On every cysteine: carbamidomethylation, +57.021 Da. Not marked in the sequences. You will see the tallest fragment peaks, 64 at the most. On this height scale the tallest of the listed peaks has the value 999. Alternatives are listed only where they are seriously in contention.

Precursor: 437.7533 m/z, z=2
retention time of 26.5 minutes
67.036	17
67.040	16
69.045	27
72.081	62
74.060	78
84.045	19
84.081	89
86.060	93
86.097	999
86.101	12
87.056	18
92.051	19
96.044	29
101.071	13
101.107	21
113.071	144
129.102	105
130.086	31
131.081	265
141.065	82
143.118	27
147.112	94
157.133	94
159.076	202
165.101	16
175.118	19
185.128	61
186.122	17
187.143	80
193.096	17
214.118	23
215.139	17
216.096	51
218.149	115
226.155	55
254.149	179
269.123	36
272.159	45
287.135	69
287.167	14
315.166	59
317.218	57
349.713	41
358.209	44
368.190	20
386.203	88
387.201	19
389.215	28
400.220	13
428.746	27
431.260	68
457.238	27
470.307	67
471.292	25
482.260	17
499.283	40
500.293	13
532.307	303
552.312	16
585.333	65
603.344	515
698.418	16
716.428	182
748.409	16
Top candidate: GTLATNVAK [99%]
Modifications: none
Molecular formula: C37H67N11O13
Calculated monoisotopic mass: 873.4920 Da
Intensity explained: 83%
Bond coverage: 7 of 8
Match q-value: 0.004
Assignments:
147.112,y(1)+
218.149,y(2)+
317.218,y(3)+
431.260,y(4)+
532.307,y(5)+
603.344,y(6)+
716.428,y(7)+
159.076,b(2)+
272.159,b(3)+
129.102,y(1)-H2O+
130.086,y(1)-NH3+
585.333,y(6)-H2O+
698.418,y(7)-H2O+
349.713,y(7)-H2O++
141.065,b(2)-H2O+
254.149,b(3)-H2O+
131.081,a(2)+
428.746,prec-H2O++
157.133,internal LA-CO
185.128,internal LA
186.122,internal NV-CO
187.143,internal TL-CO
214.118,internal NV
215.139,internal TL
216.096,internal TN
269.123,internal ATN-H2O
287.135,internal ATN
315.166,internal TNV
386.203,internal ATNV
400.220,internal LATN
72.081,imm. V
74.060,imm. T
84.081,imm. K-NH3
86.097,imm. L/I
87.056,imm. N
101.107,imm. K

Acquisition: The sample: organism: bacterioplankton community (unclassified bacteria); material: seawater, 0.2-3 µm filter fraction (free-living bacteria); setting: coastal North Sea, 1 m depth, spring phytoplankton bloom; time: sampling day 7; time of day: 9 pm (late); fraction: gel slice 19. Digestion was done with trypsin. MS2 spectra: HCD, acquired on Q Exactive.